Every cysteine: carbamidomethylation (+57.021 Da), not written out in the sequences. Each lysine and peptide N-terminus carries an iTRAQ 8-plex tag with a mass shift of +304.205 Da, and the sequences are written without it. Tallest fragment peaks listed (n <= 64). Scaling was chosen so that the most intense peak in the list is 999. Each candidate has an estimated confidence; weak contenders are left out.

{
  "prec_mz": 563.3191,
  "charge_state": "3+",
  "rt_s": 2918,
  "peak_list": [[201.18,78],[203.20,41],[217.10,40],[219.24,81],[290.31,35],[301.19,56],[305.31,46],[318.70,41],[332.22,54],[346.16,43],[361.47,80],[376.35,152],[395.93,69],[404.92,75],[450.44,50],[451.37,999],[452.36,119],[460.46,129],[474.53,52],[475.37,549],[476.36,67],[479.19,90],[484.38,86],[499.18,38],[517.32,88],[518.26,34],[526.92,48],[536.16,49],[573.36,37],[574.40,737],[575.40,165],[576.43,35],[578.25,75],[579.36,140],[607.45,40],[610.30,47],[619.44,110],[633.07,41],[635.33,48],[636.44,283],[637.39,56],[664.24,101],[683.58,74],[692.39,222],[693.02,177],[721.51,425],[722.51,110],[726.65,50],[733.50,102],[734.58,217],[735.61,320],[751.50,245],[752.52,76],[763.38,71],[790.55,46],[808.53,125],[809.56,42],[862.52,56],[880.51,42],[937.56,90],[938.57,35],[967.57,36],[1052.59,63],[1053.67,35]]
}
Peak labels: 451.37 [y1 +K], 579.36 [y2 +Q], 290.31 [y2++], 636.44 [y3 +G], 318.70 [y3++], 751.50 [y4 +D], 880.51 [y5 +E], 967.57 [y6 +S], 484.38 [y6++], 607.45 [y8++ +VF], 475.37 [b2 +AV], 574.40 [b3 +V], 721.51 [b4 +F], 361.47 [b4++], 808.53 [b5 +S], 404.92 [b5++], 937.56 [b6 +E], 1052.59 [b7 +D], 526.92 [b7++], 733.50 [y4-H2O], 862.52 [y5-H2O], 790.55 [b5-H2O], 460.46 [b6-H2O++], 376.35 [b1 or y4++], 619.44 [b9++ or y3-NH3], 452.36 [y1 13C], 476.36 [b2 13C], 575.40 [b3 13C], 637.39 [y3 13C], 722.51 [b4 13C], 752.52 [y4 13C], 809.56 [b5 13C], 938.57 [b6 13C], 1053.67 [b7 13C]
Top candidate: AVVFSEDGQK, probability 99%
PTMs: only the fixed ones
Molecular formula: C61[13C]14H122N18[15N]2O23
Monoisotopic mass: 1686.9402 Da
Bond coverage: 8 of 9
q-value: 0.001
Order taken from the database: A1-V2

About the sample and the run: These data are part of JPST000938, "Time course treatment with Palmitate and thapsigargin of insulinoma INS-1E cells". Sample origin: Rattus rattus. Sample conditions: material: INS-1E insulinoma cells; strain: INS-1E. The enzyme used for digestion was trypsin. Run on LTQ Orbitrap Velos, fragmented with CID. Fragment masses are of low resolution, good to about 0.5 m/z.